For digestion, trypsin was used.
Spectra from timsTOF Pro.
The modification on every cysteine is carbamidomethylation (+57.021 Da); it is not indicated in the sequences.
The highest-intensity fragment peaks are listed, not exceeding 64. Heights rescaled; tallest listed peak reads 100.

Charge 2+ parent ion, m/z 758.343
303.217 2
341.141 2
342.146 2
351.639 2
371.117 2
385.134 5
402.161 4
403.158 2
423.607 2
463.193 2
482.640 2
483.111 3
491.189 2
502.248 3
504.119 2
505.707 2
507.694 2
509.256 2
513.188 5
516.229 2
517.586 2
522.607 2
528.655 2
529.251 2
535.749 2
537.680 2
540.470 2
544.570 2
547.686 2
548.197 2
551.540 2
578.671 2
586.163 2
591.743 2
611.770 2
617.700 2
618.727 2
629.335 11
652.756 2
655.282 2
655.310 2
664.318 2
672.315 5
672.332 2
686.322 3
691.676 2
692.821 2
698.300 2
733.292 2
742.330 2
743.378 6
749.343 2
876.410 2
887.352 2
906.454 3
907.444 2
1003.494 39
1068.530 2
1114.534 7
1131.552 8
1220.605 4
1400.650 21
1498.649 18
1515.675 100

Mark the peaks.
303.217 y(2); 629.335 y(5); 743.378 y(6); 1003.494 y(8); 502.248 y(8)(2+); 1131.552 y(9); 672.315 y(11)(2+); 1400.650 y(12); 385.134 b(4); 513.188 b(5); 887.352 b(8); 1114.534 y(9)-17; 749.343 parent-18(2+); 1515.675 parent

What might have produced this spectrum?
DGPDQPYNPNDRK
Posterior probability: 99%

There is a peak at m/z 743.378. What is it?
That's y(6) at m/z 743.378, in other words the last 6 residues (NPNDRK), charge 1+.

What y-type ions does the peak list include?
y2, y5, y6, y8, y9, y11 and y12.

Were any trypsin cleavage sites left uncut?
Total missed: 1 (after R12).